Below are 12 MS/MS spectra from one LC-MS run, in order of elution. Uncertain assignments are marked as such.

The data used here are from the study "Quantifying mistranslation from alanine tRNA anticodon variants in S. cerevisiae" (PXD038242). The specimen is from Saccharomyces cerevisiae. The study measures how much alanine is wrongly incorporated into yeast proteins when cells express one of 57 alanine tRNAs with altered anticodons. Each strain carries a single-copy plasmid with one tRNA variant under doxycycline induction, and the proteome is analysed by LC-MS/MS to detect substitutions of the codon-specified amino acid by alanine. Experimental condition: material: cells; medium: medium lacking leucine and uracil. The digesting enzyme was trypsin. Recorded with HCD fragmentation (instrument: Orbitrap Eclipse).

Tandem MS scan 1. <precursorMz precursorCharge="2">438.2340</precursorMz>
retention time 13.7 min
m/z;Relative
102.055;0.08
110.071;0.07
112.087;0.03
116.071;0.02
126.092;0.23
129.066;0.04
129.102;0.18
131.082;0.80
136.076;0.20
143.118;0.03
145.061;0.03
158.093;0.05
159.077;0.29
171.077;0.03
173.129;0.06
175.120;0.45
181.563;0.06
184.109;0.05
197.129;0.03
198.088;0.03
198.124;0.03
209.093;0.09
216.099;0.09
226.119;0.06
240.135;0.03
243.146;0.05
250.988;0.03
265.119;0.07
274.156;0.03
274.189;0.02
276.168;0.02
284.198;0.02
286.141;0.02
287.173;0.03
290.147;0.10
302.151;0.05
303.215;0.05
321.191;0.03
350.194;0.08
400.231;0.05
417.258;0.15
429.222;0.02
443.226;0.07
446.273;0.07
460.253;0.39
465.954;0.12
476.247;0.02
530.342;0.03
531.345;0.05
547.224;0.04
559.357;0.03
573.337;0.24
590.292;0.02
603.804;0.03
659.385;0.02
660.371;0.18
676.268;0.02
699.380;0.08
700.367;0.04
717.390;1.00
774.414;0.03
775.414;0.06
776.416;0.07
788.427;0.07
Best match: SAGSLK(ac)DR
Conf.: 99%
Modified residues: acetylation on K6
Formula: C35H62N12O14
Labelled peaks: 112.087 imm(R-NH3), 126.092 imm(K(ac)-NH3), 129.066 internal AG, 131.082 a2, 143.118 imm(K(ac)), 145.061 internal GS, 158.093 y1-NH3, 159.077 b2, 175.120 y1, 198.088 b3-H2O, 216.099 b3, 284.198 internal LK(ac), 286.141 internal K(ac)D, 287.173 y4²⁺, 290.147 y2, 350.194 y6-H2O²⁺, 443.226 y3-NH3, 460.253 y3, 573.337 y4, 660.371 y5, 699.380 y6-H2O, 700.367 y6-NH3, 717.390 y6, 788.427 y7

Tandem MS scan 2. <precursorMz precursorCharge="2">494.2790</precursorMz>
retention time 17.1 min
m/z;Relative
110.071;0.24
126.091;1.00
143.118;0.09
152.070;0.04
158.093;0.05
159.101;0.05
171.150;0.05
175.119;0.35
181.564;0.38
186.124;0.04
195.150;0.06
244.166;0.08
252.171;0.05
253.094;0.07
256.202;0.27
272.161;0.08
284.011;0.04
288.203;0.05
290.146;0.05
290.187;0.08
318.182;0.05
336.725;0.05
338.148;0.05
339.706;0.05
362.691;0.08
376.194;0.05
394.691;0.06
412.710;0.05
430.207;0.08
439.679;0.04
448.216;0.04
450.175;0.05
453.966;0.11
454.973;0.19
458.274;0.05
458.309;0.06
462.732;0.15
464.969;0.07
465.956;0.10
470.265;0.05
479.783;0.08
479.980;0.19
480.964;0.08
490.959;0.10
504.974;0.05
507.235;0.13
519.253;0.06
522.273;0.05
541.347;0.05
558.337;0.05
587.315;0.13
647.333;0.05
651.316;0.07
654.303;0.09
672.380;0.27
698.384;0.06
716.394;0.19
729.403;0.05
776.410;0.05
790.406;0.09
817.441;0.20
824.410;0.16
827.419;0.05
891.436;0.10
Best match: K(ac)TEEK(ac)IR
Conf.: 45%
Could also be: K(ac)TEEK(ac)LR (confidence 45%)
I/L variants: identical fragment masses.
Labelled peaks for the first candidate: 126.091 imm(K(ac)-NH3), 143.118 a1, 158.093 y1-NH3, 175.119 y1, 244.166 a2, 272.161 b2, 288.203 y2, 458.309 y3, 698.384 y5-H2O, 716.394 y5, 817.441 y6

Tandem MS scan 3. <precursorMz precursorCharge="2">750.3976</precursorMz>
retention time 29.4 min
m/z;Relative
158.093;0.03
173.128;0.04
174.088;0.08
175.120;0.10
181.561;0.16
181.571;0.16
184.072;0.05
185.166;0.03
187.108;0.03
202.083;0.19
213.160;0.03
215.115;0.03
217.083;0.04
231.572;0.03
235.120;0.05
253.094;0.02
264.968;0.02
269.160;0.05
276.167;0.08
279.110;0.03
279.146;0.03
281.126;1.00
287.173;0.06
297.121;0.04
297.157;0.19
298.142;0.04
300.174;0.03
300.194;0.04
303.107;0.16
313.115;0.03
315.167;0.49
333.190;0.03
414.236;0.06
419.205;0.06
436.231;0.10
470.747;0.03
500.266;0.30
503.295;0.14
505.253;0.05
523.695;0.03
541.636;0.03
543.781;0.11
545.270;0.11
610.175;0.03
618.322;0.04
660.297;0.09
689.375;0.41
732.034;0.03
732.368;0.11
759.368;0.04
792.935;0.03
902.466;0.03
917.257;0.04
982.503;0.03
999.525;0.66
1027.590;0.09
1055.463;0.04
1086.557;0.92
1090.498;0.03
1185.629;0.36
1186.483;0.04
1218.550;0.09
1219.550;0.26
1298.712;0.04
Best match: NSLVSPK(ac)NDK(ac)SAR
Conf.: 90%
Modified residues: acetylation on K7 and acetylation on K10
Formula: C62H106N20O23
Labelled peaks: 158.093 y1-NH3, 174.088 a2, 175.120 y1, 184.072 b2-H2O, 185.166 internal LV-CO, 187.108 internal VS, 202.083 b2, 213.160 internal LV, 287.173 a3, 297.157 b3-H2O, 298.142 b3-NH3, 300.194 internal SLV, 315.167 b3, 333.190 y3, 414.236 b4, 500.266 y8²⁺, 503.295 y4, 543.781 y9²⁺, 618.322 y5, 732.368 y6, 902.466 y7, 982.503 y8-NH3, 999.525 y8, 1086.557 y9, 1185.629 y10, 1298.712 y11

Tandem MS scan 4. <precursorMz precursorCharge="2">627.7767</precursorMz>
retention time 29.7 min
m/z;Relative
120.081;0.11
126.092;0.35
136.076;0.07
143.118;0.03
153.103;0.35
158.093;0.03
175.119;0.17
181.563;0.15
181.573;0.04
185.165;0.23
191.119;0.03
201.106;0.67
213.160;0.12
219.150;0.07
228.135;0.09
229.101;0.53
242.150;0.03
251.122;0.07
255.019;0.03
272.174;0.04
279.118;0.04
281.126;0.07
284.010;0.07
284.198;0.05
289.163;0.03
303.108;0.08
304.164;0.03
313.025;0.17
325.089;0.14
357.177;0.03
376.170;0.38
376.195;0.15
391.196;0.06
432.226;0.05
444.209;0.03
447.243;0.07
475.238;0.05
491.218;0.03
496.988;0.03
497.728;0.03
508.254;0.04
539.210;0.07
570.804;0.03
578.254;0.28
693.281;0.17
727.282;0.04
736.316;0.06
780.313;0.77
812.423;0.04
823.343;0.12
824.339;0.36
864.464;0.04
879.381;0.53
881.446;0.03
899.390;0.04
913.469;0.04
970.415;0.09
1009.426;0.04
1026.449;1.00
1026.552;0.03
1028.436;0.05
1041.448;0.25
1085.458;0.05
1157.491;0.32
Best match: PMFVSDSDSNR
Conf.: 99%
Modified residues: none
Formula: C51H79N15O20S
Labelled peaks: 120.081 imm(F), 158.093 y1-NH3, 175.119 y1, 201.106 a2, 229.101 b2, 251.122 internal MF-CO, 279.118 internal MF, 289.163 y2, 376.170 b3, 376.195 y3, 447.243 a4, 475.238 b4, 491.218 y4, 578.254 y5, 693.281 y6, 780.313 y7, 879.381 y8, 1009.426 y9-NH3, 1026.449 y9, 1157.491 y10

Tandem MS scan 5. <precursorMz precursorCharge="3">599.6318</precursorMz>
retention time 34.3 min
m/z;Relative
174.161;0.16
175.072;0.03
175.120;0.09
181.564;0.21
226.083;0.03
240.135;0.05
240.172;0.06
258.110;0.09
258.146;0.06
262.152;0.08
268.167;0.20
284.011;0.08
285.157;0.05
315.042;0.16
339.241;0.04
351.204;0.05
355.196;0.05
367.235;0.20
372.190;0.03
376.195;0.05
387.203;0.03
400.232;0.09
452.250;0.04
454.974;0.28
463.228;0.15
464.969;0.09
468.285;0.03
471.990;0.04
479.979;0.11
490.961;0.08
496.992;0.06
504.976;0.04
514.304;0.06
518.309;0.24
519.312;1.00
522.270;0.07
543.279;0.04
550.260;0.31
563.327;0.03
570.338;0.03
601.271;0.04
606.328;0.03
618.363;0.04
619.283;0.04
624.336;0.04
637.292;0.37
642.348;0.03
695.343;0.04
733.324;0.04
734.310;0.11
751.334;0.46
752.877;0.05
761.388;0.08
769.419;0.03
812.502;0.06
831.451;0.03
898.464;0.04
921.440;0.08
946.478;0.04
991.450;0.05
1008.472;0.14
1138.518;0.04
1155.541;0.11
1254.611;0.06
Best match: SSTPK(ac)VFSK(ac)NSSSNSR
Conf.: 90%
Modified residues: acetylation on K5 and acetylation on K9
Formula: C74H121N23O29
Labelled peaks: 175.072 b2, 175.120 y1, 258.110 b3-H2O, 262.152 y2, 367.235 internal PK(ac)V, 372.190 internal SK(ac)N, 376.195 y3, 463.228 y4, 468.285 internal TPK(ac)V, 514.304 internal PK(ac)VF, 543.279 b5, 550.260 y5, 619.283 y6-H2O, 624.336 b6-H2O, 637.292 y6, 642.348 b6, 733.324 y7-H2O, 734.310 y7-NH3, 751.334 y7, 752.877 y13-NH3²⁺, 761.388 y13²⁺, 921.440 y8, 991.450 y9-NH3, 1008.472 y9, 1138.518 y10-NH3, 1155.541 y10, 1254.611 y11

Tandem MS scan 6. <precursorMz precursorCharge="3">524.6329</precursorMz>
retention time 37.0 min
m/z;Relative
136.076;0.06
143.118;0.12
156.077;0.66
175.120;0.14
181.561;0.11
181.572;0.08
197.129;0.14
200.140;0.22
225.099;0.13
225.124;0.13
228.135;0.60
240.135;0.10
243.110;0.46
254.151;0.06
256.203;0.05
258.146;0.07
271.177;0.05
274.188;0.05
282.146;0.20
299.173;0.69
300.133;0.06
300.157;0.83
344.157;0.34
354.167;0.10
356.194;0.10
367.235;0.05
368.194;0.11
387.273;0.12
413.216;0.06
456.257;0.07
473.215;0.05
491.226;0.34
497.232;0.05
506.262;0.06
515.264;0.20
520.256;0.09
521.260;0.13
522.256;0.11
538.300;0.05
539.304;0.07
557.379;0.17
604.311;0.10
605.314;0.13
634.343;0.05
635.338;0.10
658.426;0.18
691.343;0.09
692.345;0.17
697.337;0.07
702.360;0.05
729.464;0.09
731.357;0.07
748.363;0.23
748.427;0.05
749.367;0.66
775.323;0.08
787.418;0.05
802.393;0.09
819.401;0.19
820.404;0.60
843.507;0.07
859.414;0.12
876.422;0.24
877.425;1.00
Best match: ITK(ac)QSENATK(ac)LVR
Conf.: 40%
Labelled peaks: 143.118 imm(K(ac)), 175.120 y1, 197.129 b2-H2O, 274.188 y2, 367.235 b3-H2O, 387.273 y3, 557.379 y4, 658.426 y5, 729.464 y6, 843.507 y7

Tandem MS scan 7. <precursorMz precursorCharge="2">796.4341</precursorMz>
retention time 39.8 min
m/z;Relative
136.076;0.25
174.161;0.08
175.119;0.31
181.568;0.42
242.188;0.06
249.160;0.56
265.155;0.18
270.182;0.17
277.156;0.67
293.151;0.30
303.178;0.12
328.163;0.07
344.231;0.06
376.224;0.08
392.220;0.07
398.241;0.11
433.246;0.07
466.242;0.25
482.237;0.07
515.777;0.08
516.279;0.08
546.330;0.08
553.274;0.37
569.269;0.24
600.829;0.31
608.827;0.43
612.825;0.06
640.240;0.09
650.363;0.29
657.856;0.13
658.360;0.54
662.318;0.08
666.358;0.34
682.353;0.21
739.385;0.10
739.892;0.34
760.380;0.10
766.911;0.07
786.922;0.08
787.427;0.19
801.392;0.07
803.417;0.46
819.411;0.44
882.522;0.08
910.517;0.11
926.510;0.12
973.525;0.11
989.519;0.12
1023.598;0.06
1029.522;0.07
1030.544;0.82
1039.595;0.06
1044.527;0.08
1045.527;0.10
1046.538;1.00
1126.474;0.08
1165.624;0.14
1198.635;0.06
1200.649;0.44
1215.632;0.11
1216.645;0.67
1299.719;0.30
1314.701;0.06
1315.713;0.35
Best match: LYVK(succ)GKHLSYQR
Conf.: 55%
Could also be: LYVKGK(succ)HLSYQR (confidence 35%)
Localization is not certain.
Labelled peaks for the first candidate: 136.076 imm(Y), 175.119 y1, 249.160 a2, 277.156 b2, 303.178 y2, 376.224 b3, 466.242 y3, 553.274 y4, 608.827 y9²⁺, 658.360 y10²⁺, 666.358 y5, 739.892 y11²⁺, 787.427 prec-H2O²⁺, 803.417 y6, 926.510 b7, 1039.595 b8, 1198.635 y9-H2O, 1216.645 y9, 1315.713 y10

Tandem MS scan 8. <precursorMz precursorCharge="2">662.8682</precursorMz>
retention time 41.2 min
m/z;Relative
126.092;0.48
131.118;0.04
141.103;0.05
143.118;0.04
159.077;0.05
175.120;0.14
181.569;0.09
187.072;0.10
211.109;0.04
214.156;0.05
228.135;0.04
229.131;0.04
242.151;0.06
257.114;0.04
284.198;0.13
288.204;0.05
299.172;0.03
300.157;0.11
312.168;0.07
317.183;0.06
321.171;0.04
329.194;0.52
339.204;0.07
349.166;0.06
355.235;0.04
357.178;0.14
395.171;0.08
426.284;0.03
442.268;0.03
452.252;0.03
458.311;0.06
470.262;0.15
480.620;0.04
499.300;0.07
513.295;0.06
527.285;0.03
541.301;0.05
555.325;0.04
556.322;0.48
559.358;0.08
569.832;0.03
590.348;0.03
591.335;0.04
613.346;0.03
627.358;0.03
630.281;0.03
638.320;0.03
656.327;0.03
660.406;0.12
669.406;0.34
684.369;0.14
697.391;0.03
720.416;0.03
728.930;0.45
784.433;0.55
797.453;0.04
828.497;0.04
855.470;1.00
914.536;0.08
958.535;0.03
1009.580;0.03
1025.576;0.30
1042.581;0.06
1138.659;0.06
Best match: GELK(ac)ADIGK(ac)PGR
Conf.: 90%
Modified residues: acetylation on K4 and acetylation on K9
Formula: C57H97N17O19
Labelled peaks: 126.092 imm(K(ac)-NH3), 143.118 imm(K(ac)), 159.077 a2, 175.120 y1, 187.072 b2, 214.156 internal K(ac)A-CO, 228.135 internal GK(ac), 242.151 internal K(ac)A, 284.198 internal LK(ac), 300.157 b3, 312.168 y3-NH3, 329.194 y3, 355.235 internal LK(ac)A, 357.178 internal K(ac)AD, 442.268 a4, 452.252 b4-H2O, 470.262 b4, 499.300 y4, 513.295 y9²⁺, 541.301 b5, 556.322 y5, 569.832 y10²⁺, 638.320 b6-H2O, 656.327 b6, 669.406 y6, 784.433 y7, 855.470 y8, 1025.576 y9, 1138.659 y10

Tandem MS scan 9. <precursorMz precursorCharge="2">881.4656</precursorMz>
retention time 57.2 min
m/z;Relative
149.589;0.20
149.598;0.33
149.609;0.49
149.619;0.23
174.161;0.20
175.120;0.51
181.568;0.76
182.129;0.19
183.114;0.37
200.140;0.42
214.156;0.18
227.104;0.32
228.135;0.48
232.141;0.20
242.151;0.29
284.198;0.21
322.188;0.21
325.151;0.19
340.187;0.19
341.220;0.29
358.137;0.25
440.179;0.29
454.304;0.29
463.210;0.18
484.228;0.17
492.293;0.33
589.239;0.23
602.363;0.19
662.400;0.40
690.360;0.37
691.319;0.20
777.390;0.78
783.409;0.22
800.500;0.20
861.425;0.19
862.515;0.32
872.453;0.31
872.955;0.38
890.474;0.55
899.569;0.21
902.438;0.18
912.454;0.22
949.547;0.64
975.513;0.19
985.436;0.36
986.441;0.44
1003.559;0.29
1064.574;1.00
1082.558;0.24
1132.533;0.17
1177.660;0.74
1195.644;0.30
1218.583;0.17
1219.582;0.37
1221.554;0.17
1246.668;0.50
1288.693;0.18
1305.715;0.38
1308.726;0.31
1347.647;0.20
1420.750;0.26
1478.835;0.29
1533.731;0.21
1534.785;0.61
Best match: QVNDQLDSSIK(ac)K(ac)FR
Conf.: 90%
Modified residues: acetylation on K11 and acetylation on K12
Formula: C76H124N22O26
Labelled peaks: 175.120 y1, 200.140 a2, 228.135 b2, 322.188 y2, 325.151 b3-NH3, 358.137 internal NDQ, 440.179 b4-NH3, 454.304 internal IK(ac)K(ac), 492.293 y3, 662.400 y4, 862.515 y6, 872.453 prec-H2O²⁺, 872.955 prec-NH3²⁺, 949.547 y7, 1064.574 y8, 1177.660 y9, 1288.693 y10-NH3, 1305.715 y10, 1420.750 y11, 1534.785 y12

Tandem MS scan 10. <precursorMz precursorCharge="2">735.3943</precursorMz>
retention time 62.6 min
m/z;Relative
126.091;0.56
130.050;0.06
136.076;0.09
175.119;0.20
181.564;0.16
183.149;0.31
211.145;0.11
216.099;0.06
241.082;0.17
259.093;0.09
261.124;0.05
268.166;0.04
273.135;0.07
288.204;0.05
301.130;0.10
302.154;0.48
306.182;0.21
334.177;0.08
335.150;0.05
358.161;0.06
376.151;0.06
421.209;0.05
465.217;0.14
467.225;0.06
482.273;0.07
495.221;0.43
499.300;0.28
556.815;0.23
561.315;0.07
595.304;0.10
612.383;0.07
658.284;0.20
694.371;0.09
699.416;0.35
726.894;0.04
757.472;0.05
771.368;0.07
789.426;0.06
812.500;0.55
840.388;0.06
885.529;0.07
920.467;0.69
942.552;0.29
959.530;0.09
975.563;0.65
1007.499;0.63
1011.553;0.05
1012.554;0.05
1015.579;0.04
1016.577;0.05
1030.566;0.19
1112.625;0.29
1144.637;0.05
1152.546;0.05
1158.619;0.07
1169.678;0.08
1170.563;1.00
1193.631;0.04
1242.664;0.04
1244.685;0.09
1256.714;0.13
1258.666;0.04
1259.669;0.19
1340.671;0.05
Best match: (ac)-SEVHYISIPLNR
Conf.: 85%
Modified residues: acetylation on the N-terminus
Formula: C66H104N18O20
Labelled peaks: 130.050 b1, 136.076 imm(Y), 175.119 y1, 241.082 b2-H2O, 259.093 b2, 358.161 b3, 467.225 a4, 482.273 y4-NH3, 495.221 b4, 499.300 y4, 556.815 y9²⁺, 612.383 y5, 658.284 b5, 699.416 y6, 771.368 b6, 812.500 y7, 840.388 b7-H2O, 975.563 y8, 1112.625 y9

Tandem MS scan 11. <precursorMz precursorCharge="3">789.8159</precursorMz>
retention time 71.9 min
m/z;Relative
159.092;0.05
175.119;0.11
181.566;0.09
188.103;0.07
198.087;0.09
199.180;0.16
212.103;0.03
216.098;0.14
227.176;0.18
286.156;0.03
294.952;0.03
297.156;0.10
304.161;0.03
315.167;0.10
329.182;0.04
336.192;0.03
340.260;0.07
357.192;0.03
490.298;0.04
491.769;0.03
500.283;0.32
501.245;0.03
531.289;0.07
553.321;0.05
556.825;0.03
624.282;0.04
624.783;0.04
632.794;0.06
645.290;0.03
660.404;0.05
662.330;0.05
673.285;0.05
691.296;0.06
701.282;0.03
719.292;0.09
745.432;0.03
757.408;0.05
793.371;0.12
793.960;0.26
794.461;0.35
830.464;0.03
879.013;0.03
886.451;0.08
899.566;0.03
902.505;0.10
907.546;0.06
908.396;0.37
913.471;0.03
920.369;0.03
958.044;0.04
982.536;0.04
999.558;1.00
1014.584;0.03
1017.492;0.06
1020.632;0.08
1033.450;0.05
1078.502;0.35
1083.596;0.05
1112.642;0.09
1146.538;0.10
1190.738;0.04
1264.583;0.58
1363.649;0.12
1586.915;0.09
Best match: LLILSAK(ac)PNNAK(ac)LIQIHK(ac)AR
Conf.: 90%
Modified residues: acetylation on K7, acetylation on K12 and acetylation on K18
Formula: C108H187N31O28
Labelled peaks: 175.119 y1, 199.180 a2, 227.176 b2, 329.182 internal SAK(ac), 340.260 b3, 553.321 y4, 745.432 y12²⁺, 793.960 y13²⁺, 794.461 y6, 879.013 y14²⁺, 907.546 y7, 958.044 y16²⁺, 1014.584 y17²⁺, 1020.632 y8, 1190.738 y9, 1586.915 y13

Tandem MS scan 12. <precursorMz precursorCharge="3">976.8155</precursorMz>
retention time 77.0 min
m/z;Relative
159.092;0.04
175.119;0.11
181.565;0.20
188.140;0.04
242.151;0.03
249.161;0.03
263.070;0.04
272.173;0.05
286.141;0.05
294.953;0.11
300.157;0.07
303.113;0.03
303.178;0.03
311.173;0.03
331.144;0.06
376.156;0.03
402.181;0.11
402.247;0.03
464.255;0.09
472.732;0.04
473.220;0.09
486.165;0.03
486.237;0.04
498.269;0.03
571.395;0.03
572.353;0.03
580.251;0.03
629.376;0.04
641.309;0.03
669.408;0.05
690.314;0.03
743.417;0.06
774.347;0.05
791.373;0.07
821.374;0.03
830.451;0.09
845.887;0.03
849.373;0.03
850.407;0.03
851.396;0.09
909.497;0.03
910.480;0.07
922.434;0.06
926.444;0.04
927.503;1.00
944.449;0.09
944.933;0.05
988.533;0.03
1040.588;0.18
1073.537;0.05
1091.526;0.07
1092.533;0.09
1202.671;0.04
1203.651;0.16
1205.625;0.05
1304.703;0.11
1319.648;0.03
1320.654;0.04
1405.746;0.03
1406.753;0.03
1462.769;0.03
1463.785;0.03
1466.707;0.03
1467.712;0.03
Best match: K(ac)C(cam)AASVDK(ac)FLM(ox)DGTTYLPSNGGIVQR
Conf.: 90%
Modified residues: acetylation on K1, carbamidomethylation on C2, acetylation on K8 and oxidation on M11
Formula: C126H202N34O42S2
Labelled peaks: 175.119 y1, 263.070 internal M(ox)D, 286.141 internal DK(ac), 303.113 internal C(cam)AA, 303.178 y2, 331.144 b2, 376.156 internal LM(ox)D, 402.181 b3, 402.247 y3, 464.255 y9²⁺, 472.732 b8²⁺, 473.220 b4, 572.353 y5, 629.376 y6, 641.309 b6-H2O, 743.417 y7, 774.347 b7, 830.451 y8, 909.497 y9-H2O, 910.480 y9-NH3, 926.444 b8-H2O, 927.503 y9, 944.449 b8, 944.933 b16²⁺, 1040.588 y10, 1091.526 b9, 1203.651 y11, 1304.703 y12, 1405.746 y13, 1406.753 y13 M+1, 1462.769 y14